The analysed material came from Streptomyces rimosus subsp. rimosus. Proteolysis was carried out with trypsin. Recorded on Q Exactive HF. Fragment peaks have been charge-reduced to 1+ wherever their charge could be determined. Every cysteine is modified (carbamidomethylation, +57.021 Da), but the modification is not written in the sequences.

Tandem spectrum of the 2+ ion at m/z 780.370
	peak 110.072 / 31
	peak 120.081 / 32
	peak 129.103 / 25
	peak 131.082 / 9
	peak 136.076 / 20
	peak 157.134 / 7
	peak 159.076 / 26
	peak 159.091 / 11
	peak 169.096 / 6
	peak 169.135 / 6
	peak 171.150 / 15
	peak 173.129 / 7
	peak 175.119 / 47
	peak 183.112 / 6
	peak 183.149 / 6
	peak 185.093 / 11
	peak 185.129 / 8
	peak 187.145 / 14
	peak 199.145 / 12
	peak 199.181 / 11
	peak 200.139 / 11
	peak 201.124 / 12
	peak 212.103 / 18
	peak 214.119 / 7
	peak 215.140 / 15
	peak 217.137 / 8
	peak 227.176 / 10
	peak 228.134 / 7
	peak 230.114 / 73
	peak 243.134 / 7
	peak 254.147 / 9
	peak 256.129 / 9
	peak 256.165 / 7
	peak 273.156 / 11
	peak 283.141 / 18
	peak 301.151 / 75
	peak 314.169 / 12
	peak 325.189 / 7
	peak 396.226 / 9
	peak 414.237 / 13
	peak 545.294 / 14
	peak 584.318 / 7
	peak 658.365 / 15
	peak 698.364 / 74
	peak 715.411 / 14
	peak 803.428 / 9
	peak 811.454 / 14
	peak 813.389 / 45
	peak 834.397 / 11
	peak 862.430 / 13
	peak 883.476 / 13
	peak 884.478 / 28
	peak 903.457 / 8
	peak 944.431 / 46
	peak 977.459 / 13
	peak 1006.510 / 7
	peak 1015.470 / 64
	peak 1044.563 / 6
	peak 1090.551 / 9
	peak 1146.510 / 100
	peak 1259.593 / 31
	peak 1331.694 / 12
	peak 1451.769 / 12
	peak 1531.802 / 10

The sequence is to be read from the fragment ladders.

A precursor at m/z 780.370 with charge 2+ means a neutral mass of 1558.725 Da.

y ions: C-terminus first, starting mass water plus a proton (19.018):
y1 175.119: +156.101 = R
y(n) 584.318: +409.199 = a gap, not read here
y(n) 698.364: +114.046 = N
y(n) 813.389: +115.025 = a mass that would fit D
y(n) 944.431: +131.042 = M
y(n) 1015.470: +71.039 = A
y(n) 1146.510: +131.040 = M
y(n) 1259.593: +113.083 = L/I
From: last y ion; to: whole peptide (MH+); difference: 300.14 = a mass that would fit H + Y, or N + W

b series | from N-terminus | start H+ (1.007):
b2 159.076: +158.069 = a mass that would fit A + S, or G + T
b3 230.114: +71.038 = A
b4 301.151: +71.037 = A
b5 414.237: +113.086 = L/I

These singly charged ions give only part of the sequence: [158.069 Da]AALMAM[115.025 Da]N[409.199 Da]R. L is written for L/I.

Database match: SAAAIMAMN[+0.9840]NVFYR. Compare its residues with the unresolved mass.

SA weighs 158.069, for the gap of 158.069.
N[+0.9840] weighs 115.027, for the gap of 115.025.
VFY weighs 409.200, for the gap of 409.199.
Total: 1558.727 Da calculated, 1558.725 Da from the precursor.

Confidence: 95%
Annotation: y1+ = 175.119, y4+ = 584.318, y5+ = 698.364, y6+ = 813.389, y7+ = 944.431, y8+ = 1015.470, y9+ = 1146.510, y10+ = 1259.593, b2+ = 159.076, b3+ = 230.114, b4+ = 301.151, b5+ = 414.237, b3-H2O+ = 212.103, b4-H2O+ = 283.141, b5-H2O+ = 396.226, a2+ = 131.082, a4+ = 273.156, internal AI-CO = 157.134, internal AI = 185.129, internal NV = 214.119, internal AAI = 256.165, F immonium = 120.081, Y immonium = 136.076